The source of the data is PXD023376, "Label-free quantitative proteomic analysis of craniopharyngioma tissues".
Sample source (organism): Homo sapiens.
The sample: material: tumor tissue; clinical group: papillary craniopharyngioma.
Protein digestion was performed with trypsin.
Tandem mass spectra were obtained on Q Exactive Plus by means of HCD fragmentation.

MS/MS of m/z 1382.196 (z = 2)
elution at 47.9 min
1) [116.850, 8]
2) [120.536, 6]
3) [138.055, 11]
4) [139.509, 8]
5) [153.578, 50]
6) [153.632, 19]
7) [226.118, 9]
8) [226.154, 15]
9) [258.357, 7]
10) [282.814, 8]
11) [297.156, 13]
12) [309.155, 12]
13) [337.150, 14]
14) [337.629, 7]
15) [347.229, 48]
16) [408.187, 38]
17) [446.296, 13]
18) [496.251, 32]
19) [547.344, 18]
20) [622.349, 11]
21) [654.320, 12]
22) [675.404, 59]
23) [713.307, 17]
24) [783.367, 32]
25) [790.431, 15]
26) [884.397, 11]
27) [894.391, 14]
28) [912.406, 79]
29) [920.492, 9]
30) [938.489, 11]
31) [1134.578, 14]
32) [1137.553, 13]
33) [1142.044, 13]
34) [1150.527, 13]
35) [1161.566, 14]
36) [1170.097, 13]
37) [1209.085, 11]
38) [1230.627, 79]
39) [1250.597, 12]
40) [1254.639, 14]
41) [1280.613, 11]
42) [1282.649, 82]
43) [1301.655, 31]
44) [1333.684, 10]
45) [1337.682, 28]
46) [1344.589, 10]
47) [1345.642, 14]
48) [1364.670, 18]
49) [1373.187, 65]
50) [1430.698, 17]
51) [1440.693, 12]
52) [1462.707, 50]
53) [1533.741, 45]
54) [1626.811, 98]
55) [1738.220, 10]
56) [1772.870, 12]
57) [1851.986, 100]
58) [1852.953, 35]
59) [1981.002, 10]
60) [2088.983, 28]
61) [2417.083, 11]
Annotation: {"internal GPA": 226.12, "internal PK": 226.15, "internal GPAA": 297.16, "b4-NH3": 337.15, "y3": 347.23, "b5-NH3": 408.19, "y4": 446.30, "b6": 496.25, "y5": 547.34, "b8": 654.32, "y6": 675.40, "b9": 783.37, "y7": 790.43, "b10-H2O": 894.39, "b10": 912.41, "y22^2": 1134.58, "b12": 1137.55, "b24-H2O^2": 1150.53, "y23-NH3^2": 1161.57, "y23^2": 1170.10, "b25^2": 1209.09, "y12": 1230.63, "b26-H2O^2": 1250.60, "y26^2": 1282.65, "y13": 1301.66, "b14": 1333.68, "y27-H2O^2": 1337.68, "p-H2O^2": 1373.19, "y14": 1430.70, "b15": 1462.71, "b16": 1533.74, "y16": 1626.81, "b19": 1772.87, "y18": 1851.99, "y19": 1981.00, "b22": 2088.98}
Proposed peptide: AQGPAASAEEPKPVEAPAANSDQTVTVK
Confidence: very strong, 99%
Could also be: n/a
Intensity explained: 77% | Bonds covered: 16 of 27 | Source protein: Brain acid soluble protein 1 (BASP1, P80723) | Protein positions: 199-226 | Precursor neutral mass: 2762.377 Da